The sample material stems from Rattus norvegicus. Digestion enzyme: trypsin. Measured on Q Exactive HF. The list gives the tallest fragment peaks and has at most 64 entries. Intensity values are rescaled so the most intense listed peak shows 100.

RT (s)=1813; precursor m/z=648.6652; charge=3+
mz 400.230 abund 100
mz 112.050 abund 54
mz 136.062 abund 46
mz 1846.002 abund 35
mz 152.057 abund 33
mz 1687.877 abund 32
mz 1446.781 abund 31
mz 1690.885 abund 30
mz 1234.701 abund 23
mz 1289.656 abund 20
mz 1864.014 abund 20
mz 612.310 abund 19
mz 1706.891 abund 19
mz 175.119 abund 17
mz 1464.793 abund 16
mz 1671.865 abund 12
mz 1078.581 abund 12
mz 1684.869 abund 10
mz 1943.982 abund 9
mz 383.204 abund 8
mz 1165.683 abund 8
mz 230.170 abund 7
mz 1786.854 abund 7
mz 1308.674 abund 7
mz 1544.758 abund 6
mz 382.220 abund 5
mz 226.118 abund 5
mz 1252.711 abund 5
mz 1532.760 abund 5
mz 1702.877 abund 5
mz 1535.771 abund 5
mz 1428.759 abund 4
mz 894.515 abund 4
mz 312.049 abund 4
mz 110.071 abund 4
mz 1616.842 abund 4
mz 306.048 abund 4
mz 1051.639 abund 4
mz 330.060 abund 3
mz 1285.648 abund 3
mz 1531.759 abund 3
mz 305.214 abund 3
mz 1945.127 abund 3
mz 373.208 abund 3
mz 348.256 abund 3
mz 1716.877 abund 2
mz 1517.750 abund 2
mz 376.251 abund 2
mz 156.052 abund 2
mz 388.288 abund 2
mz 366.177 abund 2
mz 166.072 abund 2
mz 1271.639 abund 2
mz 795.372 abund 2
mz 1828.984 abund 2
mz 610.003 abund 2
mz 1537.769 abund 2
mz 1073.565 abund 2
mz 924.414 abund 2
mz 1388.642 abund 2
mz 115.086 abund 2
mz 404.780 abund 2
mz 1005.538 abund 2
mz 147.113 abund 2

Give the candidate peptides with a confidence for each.
[TMTpro]-AK[TMTpro]NENS[Phospho]PDPQR (very strong)

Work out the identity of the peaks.
400.230	y3
1446.781	b8-H3PO4
1234.701	b6-H3PO4
612.310	y5
175.119	y1
1943.982	precursor
383.204	y3-NH3
1165.683	b5
1544.758	b8
382.220	y3-H2O
1051.639	b4
305.214	intact tag
348.256	a1
376.251	b1
795.372	y7-H3PO4
924.414	y8-H3PO4
404.780	b2++